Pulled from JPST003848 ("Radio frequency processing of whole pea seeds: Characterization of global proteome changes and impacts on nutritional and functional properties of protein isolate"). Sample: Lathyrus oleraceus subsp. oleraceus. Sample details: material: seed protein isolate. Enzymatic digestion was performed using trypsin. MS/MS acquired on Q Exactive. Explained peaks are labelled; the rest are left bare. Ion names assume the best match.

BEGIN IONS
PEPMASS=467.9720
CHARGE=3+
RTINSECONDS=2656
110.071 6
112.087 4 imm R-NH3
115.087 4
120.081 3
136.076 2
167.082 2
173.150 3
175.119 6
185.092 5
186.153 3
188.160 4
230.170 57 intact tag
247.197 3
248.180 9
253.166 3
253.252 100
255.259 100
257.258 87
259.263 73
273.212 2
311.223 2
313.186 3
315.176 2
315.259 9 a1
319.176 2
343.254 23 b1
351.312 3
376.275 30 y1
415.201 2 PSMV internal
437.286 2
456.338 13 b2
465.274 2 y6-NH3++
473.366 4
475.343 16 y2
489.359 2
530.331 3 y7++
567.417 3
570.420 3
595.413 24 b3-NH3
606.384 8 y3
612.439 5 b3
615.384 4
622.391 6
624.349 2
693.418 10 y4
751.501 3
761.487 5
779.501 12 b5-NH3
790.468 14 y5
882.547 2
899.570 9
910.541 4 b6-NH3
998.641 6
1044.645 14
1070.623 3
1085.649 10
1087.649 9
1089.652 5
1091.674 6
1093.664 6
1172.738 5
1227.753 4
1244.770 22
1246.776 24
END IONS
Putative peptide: [+229.1629]-LLRPSMVK[+229.1629]
Match confidence: very high, 99%
Lower-ranked matches: nothing close
Modifications: a TMT 6/10/11-plex tag on the N-terminus and a TMT 6/10/11-plex tag on K8; Calculated mass: 1400.8943 Da; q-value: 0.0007; Precursor neutral mass: 1400.894 Da